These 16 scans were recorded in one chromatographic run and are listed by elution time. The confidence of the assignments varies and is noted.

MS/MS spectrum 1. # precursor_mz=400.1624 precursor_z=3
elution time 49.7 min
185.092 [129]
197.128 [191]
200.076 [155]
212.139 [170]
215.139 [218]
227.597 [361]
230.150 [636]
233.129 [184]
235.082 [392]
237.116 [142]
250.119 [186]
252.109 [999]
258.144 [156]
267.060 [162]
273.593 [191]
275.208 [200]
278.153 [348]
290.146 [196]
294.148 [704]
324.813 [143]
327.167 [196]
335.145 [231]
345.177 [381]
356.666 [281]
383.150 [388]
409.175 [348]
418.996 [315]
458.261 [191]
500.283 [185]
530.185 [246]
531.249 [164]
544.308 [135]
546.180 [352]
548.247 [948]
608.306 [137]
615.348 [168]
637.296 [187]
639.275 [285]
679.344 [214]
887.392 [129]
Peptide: unknown

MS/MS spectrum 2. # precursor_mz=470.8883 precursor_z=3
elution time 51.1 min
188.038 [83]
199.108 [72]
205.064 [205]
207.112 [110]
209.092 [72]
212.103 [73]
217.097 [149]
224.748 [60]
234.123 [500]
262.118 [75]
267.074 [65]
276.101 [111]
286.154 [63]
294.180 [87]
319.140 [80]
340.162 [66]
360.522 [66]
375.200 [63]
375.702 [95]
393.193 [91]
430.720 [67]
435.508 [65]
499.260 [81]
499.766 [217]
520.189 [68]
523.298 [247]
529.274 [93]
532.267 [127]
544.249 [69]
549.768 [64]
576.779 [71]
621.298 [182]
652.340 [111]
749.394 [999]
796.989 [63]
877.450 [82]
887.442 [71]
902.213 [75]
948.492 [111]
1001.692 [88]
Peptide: none found

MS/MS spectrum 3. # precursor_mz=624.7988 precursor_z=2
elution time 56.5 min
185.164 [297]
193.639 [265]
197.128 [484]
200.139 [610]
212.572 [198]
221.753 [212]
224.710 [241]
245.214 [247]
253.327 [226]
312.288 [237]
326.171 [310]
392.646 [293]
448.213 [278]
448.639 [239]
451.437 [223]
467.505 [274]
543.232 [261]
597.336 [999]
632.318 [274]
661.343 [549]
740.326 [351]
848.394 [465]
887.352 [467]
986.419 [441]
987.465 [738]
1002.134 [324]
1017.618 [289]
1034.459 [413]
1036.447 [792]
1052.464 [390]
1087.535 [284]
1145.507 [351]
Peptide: not identified

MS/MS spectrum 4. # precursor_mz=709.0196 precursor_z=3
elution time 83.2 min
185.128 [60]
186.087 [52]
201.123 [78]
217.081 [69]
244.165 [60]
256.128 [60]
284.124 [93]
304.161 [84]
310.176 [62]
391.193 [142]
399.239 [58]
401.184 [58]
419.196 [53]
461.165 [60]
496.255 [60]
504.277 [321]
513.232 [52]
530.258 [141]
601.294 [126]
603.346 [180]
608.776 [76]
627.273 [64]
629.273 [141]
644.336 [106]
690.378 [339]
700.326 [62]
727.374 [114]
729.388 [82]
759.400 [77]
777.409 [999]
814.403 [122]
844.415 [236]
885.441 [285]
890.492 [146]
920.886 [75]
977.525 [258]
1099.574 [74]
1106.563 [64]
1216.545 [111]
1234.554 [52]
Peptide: ATEQTKGQSSESISSVLSER isolated at M+1
Estimated confidence: probable
Monoisotopic mass: 2123.0342 Da | Bond coverage: 10 of 19
Explained peaks: 304.161 -> y2, 391.193 -> y3, 504.277 -> y4, 603.346 -> y5, 690.378 -> y6, 777.409 -> y7, 890.492 -> y8, 977.525 -> y9, 1106.563 -> y10, 844.415 -> b8, 1234.554 -> b12, 759.400 -> y7-H2O, 284.124 -> b3-H2O, 513.232 -> b5-H2O, 1216.545 -> b12-H2O, 608.776 -> b12-H2O 2+, 186.087 -> int(GQ), 201.123 -> int(SI), 217.081 -> int(SE)

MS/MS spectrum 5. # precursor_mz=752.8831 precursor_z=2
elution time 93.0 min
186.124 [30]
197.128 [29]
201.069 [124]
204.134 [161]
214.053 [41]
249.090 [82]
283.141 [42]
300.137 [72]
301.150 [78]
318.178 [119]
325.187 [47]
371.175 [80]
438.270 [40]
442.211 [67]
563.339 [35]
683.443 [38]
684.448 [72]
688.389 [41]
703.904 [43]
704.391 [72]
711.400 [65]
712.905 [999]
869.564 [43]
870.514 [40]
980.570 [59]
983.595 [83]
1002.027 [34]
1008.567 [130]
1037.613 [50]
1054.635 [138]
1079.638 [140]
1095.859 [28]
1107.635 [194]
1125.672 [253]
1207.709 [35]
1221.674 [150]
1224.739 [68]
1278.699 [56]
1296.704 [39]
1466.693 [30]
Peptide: none found

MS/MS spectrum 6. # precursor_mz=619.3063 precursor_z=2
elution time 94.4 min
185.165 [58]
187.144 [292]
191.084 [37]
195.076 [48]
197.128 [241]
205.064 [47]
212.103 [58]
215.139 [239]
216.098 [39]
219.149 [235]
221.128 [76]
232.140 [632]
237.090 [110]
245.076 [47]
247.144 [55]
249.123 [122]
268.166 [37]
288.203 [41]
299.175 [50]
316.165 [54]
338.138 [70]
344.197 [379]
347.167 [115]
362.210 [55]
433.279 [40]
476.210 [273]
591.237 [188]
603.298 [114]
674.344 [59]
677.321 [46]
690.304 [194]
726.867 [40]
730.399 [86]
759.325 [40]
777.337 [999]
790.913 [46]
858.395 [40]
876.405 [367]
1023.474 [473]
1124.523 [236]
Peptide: unidentified

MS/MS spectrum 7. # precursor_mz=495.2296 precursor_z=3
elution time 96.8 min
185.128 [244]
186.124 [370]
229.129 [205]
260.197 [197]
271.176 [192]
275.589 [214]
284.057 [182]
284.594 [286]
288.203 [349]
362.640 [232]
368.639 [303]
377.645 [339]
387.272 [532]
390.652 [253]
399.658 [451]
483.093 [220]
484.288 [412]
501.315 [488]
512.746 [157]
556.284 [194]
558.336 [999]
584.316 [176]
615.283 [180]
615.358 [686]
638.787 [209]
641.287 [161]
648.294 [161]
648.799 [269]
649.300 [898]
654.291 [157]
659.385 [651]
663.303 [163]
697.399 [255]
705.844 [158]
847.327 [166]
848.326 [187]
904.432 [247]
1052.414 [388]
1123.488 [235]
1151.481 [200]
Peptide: unassigned

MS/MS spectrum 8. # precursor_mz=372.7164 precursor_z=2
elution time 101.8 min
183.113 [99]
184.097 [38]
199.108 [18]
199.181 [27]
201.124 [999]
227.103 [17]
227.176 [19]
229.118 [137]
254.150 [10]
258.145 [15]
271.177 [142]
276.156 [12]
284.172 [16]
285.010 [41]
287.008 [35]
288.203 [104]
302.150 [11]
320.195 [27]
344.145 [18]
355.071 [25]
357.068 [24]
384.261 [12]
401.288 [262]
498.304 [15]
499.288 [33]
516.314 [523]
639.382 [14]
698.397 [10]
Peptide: no confident match

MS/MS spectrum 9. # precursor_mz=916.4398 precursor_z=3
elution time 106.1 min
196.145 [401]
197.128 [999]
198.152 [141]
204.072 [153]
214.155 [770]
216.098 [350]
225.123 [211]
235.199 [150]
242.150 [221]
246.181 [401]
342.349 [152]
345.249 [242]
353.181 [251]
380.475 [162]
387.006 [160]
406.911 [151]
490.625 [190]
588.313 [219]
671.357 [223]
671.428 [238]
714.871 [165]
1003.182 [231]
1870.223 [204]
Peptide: none found

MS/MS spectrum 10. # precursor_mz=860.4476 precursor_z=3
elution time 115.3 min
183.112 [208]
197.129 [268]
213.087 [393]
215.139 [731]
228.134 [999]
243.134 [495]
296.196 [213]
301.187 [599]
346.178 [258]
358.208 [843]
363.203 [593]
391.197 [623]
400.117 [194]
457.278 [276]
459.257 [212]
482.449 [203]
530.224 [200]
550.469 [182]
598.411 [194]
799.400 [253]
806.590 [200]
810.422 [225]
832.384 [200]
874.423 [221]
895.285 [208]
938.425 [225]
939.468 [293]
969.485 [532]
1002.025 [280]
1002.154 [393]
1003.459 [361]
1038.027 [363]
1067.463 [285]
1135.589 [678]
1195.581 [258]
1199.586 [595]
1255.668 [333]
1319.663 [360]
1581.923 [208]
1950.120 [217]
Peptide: no peptide assigned
Part of the spectrum fits: GGLYIPDTGKEKPM[+15.9949]YGEVVAVGPGK, 3+, precursor 860.11. Ions: 228.134 -> b3, 301.187 -> y3, 358.208 -> y4, 391.197 -> b4, 457.278 -> y5, 1319.663 -> y13

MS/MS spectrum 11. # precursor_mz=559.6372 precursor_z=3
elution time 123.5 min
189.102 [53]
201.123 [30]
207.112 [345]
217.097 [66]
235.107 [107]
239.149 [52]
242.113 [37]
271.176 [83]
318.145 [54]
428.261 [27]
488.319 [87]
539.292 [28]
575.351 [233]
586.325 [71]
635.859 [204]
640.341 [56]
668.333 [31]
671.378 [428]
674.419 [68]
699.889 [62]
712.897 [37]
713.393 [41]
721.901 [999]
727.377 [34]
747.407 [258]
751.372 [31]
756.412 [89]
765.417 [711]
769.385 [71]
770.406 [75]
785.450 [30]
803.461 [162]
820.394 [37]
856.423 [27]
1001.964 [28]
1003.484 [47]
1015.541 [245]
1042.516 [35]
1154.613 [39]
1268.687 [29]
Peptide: unknown

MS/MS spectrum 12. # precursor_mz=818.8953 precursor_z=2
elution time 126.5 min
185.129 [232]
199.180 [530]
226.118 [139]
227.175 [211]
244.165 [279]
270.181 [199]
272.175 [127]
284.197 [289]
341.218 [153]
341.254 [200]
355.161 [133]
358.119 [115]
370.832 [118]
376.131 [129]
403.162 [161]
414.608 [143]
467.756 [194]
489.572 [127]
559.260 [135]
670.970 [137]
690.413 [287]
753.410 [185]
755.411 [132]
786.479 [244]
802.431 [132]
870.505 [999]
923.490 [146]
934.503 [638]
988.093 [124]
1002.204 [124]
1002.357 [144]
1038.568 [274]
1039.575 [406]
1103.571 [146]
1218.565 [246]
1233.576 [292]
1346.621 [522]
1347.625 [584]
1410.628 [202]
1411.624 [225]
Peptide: unidentified

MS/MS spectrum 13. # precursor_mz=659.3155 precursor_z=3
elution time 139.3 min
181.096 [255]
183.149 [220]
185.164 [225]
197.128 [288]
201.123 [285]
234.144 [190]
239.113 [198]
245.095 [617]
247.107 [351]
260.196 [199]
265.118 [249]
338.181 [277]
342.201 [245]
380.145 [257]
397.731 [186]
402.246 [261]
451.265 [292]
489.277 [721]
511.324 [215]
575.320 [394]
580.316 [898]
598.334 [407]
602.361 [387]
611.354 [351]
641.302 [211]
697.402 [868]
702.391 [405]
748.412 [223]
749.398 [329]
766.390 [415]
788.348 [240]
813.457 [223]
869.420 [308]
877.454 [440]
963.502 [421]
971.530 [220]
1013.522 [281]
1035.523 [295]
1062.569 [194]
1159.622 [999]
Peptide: unidentified
Part of the spectrum fits: VTHLFVPM[+15.9949]ASGAM[+15.9949]ISGIGR, 3+, precursor 659.34. Ions: 201.123 -> b2, 338.181 -> b3, 402.246 -> y4, 451.265 -> b4, 489.277 -> y5, 598.334 -> b5, 602.361 -> y6, 697.402 -> b6, 749.398 -> y7, 877.454 -> y9, 1035.523 -> y11

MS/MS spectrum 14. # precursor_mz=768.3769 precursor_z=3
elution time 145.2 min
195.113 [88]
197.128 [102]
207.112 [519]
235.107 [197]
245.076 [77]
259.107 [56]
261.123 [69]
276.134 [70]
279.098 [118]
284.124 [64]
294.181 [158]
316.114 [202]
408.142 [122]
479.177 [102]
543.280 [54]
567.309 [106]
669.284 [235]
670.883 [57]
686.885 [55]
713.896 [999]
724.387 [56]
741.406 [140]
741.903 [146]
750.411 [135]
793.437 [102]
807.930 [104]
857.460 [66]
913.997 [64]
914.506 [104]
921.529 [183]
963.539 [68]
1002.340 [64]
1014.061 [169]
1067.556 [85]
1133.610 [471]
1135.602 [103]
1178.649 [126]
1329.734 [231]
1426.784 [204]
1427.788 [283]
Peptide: unassigned
Part of the spectrum fits: AYYDEAYPPVPDKATLFWR, 3+, precursor 768.04. Ions: 235.107 -> b2, 793.437 -> y6, 921.529 -> y7, 1133.610 -> y9, 1329.734 -> y11, 1426.784 -> y12

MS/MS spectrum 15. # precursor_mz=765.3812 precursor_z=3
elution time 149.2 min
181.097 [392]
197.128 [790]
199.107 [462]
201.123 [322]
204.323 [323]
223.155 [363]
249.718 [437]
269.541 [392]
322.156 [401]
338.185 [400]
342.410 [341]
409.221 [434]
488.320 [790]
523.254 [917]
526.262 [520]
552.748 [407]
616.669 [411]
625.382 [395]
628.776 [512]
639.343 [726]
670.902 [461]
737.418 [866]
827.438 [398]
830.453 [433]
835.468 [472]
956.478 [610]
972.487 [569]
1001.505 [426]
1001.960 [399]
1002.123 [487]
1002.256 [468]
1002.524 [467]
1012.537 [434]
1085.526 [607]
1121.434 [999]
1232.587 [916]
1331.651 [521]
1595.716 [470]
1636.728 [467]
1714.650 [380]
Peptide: no reliable match

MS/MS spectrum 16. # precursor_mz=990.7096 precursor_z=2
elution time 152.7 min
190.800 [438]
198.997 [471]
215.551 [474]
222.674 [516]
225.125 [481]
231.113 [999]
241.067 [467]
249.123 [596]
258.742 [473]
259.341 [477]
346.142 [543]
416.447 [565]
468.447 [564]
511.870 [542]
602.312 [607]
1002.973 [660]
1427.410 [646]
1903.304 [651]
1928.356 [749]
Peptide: not identified

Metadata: Organism: Chlorobaculum tepidum TLS. Experimental condition: material: whole cell lysate; time: 40 hours post incubation. Enzymatic digestion was performed using trypsin. Ion dissociation was performed by HCD.